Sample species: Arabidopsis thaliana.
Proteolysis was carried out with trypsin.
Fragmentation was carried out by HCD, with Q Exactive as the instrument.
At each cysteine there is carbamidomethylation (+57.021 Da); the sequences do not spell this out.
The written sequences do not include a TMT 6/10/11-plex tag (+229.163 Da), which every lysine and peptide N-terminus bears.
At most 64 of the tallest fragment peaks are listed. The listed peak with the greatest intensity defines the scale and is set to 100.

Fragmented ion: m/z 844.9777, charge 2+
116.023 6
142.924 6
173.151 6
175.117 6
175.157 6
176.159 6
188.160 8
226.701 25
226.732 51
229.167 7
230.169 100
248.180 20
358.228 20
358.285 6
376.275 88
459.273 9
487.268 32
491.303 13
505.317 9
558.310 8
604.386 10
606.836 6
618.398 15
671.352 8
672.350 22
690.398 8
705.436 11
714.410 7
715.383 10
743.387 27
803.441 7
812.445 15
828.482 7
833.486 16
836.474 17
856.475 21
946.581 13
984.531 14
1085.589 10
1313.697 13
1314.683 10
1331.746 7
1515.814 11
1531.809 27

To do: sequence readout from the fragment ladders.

With a charge of 2+, the precursor at m/z 844.9777 amounts to 1687.941 Da as a neutral molecule.

Beginning at water plus a proton (19.018), read the y ions from the C-terminus:
y1 376.275: +357.257 = K(+229.16)
y2 491.303: +115.028 = D
y3 604.386: +113.083 = L/I
y4 705.436: +101.050 = T
y5 833.486: +128.050 = Q
y6 946.581: +113.095 = L/I
y(n) 1331.746: +385.165 = an open gap
Taking the last y ion from MH+ leaves 357.20 = Q with the terminal +229.16

Take a proton (1.007) as the start and read the b series from the N-terminus:
b1 358.228: +357.221 = Q with the terminal +229.16
b2 487.268: +129.040 = E
b3 558.310: +71.042 = A
b4 672.350: +114.040 = N
b5 743.387: +71.037 = A
b6 856.475: +113.088 = L/I
b7 984.531: +128.056 = Q
b8 1085.589: +101.058 = T
b10 1313.697: +228.108 = a gap, perhaps D + L/I, or E + V, or M + P
Spacing between the final b ion and MH+ minus water: 357.24 = K(+229.16)

The match is the peptide QEANALQTLDK. Its calculated mass is 1687.951 Da. Telling L from I takes more than these masses.

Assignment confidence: 99%
Assigned peaks:
whole tag: 230.169
b1+: 358.228
y1+: 376.275
a2+: 459.273
b2+: 487.268
y2+: 491.303
b3+: 558.310
y3+: 604.386
b4+: 672.350
y4+: 705.436
a5+: 715.383
b5+: 743.387
a6+: 828.482
y5+: 833.486
p-NH3++: 836.474
b6+: 856.475
y6+: 946.581
b7+: 984.531
b8+: 1085.589
b10+: 1313.697
b10+ 13C: 1314.683
y10+: 1331.746